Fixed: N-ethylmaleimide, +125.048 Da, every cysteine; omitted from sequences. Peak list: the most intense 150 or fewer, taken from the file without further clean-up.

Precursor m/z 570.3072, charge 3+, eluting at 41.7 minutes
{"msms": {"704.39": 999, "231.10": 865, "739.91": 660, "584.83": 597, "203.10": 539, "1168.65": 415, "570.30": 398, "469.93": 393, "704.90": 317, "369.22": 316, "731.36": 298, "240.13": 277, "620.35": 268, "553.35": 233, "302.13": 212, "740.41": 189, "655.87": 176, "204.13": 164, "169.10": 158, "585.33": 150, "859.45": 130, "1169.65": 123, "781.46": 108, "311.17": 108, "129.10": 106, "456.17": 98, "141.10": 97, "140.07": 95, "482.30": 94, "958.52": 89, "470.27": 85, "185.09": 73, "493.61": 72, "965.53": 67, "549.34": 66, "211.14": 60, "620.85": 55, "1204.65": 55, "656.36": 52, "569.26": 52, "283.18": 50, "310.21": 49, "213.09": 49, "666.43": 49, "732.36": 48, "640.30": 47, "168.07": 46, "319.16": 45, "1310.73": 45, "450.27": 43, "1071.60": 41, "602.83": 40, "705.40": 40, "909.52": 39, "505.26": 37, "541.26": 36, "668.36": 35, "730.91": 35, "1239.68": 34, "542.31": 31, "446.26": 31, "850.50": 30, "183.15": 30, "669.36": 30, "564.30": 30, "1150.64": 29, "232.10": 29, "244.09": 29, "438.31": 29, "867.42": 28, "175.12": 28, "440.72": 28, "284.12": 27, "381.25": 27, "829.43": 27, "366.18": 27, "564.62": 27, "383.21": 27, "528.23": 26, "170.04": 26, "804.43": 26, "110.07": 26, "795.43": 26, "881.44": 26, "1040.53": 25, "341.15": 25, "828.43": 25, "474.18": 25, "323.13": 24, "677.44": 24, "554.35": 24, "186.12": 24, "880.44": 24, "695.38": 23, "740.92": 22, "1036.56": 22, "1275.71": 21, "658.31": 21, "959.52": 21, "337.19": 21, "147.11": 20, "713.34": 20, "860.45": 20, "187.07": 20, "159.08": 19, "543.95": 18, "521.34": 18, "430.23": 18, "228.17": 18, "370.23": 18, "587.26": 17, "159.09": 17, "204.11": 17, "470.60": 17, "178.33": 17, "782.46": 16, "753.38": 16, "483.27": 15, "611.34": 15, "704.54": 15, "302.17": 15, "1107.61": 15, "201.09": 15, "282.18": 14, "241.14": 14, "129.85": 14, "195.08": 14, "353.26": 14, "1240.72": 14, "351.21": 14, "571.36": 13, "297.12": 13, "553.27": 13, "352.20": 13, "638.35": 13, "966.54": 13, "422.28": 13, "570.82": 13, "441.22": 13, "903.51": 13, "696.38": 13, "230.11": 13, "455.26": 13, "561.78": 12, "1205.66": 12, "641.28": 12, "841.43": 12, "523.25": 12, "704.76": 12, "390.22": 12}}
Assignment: TEAPAAPLVKPESVDGK - almost certain
Mods: none | Molecular formula: C75H125N19O26 | Monoisotopic mass: 1707.9043 Da | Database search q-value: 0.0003 | Order not shown by the fragments: P11-E12, S13-V14
Annotated peaks:
129.10 → y1-H2O
141.10 → internal AP-CO
147.11 → y1
169.10 → internal AP
183.15 → internal PL-CO
186.12 → y2-H2O
201.09 → internal EA
203.10 → a2
204.13 → y2
211.14 → internal PL
213.09 → b2-H2O
228.17 → internal VK
231.10 → b2
232.10 → b2 M+1
240.13 → internal APA
241.14 → internal APA M+1
282.18 → internal APL
284.12 → b3-H2O
302.13 → b3
310.21 → internal PLV
311.17 → internal APAA
319.16 → y3
337.19 → internal PAAP
366.18 → y7^2+
381.25 → internal APLV
430.23 → y8^2+
438.31 → internal PLVK
450.27 → internal PAAPL
469.93 → y14^3+
470.27 → y14^3+ M+1
470.60 → y14^3+ M+2
493.61 → y15^3+
505.26 → y5
523.25 → b6-H2O
528.23 → internal PESVD
541.26 → b6
549.34 → internal PAAPLV
584.83 → y11^2+
585.33 → y11^2+ M+1
602.83 → b12^2+
611.34 → y12-H2O^2+
620.35 → y12^2+
620.85 → y12^2+ M+1
655.87 → y13^2+
695.38 → y14-H2O^2+
704.39 → y14^2+
704.90 → y14^2+ M+1
705.40 → y14^2+ M+2
713.34 → y7-H2O
730.91 → y15-H2O^2+
731.36 → y7
732.36 → y7 M+1
739.91 → y15^2+
740.41 → y15^2+ M+1
740.92 → y15^2+ M+2
795.43 → y16-H2O^2+
804.43 → y16^2+
859.45 → y8
860.45 → y8 M+1
958.52 → y9
959.52 → y9 M+1
1071.60 → y10
1150.64 → y11-H2O
1168.65 → y11
1169.65 → y11 M+1
1204.65 → b12
1205.66 → b12 M+1
1239.68 → y12
1310.73 → y13

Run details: The study's record names Yarrowia lipolytica and Rhodotorula toruloides. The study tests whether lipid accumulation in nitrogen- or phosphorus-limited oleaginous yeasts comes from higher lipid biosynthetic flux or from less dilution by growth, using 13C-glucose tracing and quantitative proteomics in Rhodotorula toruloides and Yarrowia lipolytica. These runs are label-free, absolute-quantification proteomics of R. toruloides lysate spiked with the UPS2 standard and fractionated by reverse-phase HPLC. The sample: strain: IFO0880; material: cells; method: label-free data-dependent acquisition, Orbitrap Fusion Lumos. Protease: trypsin. The fragments were produced by HCD.